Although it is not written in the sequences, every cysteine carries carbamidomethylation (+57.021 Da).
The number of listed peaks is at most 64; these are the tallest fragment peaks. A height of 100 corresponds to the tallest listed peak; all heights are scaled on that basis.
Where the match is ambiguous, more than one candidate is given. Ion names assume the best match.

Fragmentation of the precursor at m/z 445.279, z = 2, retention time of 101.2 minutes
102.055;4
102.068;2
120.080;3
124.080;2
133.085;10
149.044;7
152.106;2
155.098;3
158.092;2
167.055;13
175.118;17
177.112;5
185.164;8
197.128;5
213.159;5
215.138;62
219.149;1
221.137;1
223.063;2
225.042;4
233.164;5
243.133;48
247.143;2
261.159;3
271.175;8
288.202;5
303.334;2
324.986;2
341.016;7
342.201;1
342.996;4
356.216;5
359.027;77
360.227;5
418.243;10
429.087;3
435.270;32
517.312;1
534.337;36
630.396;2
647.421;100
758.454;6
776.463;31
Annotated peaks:
  102.055 immonium E
  120.080 immonium F
  158.092 y1-NH3
  175.118 y1
  185.164 internal LV-CO
  213.159 internal LV
  215.138 a2
  219.149 internal VF-CO
  233.164 internal FI-CO
  243.133 b2
  247.143 internal VF
  261.159 internal FI
  271.175 y2-NH3
  288.202 y2
  342.201 internal ELV
  356.216 b3
  360.227 internal LVF
  418.243 y3-NH3
  435.270 y3
  517.312 y4-NH3
  534.337 y4
  630.396 y5-NH3
  647.421 y5
  758.454 y6-H2O
  776.463 y6
Putative IDs:
#1 IELVFIR | 0.95
Modified residues: none | Elemental formula: C43H72N10O10 | Matched intensity: 73% | Bonds covered: 6 of 6 | Precursor neutral mass: 888.543 Da

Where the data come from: Peptides were produced with trypsin as the protease. Instrument for these spectra: Q Exactive HF.